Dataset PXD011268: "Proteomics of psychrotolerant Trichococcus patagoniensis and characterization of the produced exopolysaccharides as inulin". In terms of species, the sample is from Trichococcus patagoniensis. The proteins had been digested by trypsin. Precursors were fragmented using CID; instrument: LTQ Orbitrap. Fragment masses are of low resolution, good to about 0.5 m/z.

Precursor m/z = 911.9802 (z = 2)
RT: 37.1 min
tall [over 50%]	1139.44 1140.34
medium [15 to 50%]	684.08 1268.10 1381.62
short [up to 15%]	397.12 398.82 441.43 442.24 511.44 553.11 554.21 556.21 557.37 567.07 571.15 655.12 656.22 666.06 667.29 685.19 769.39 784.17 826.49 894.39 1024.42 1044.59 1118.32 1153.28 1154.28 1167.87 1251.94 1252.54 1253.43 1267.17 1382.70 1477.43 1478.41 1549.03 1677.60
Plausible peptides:
* GDLGVEIPT[Formyl]EEVPIAQK, probability 85%
Modified residues: formylation on T9
Calculated monoisotopic mass: 1821.9360 Da
Share of listed intensity explained: 78%
Protein match: Pyruvate kinase (C8U37_10753, A0A2T5ILI6)
Location: 245-261
Interpreted peaks: 553.11 [b6-H2O], 554.21 [b6-H2O 13C], 556.21 [y5], 557.37 [y5 13C], 571.15 [b6], 656.22 [a7], 666.06 [b7-H2O], 684.08 [b7], 685.19 [b7 13C], 769.39 [y14²⁺], 1024.42 [y9-H2O], 1139.44 [y10], 1140.34 [y10 13C], 1252.54 [y11], 1381.62 [y12], 1382.70 [y12 13C], 1477.43 [b14], 1478.41 [b14 13C]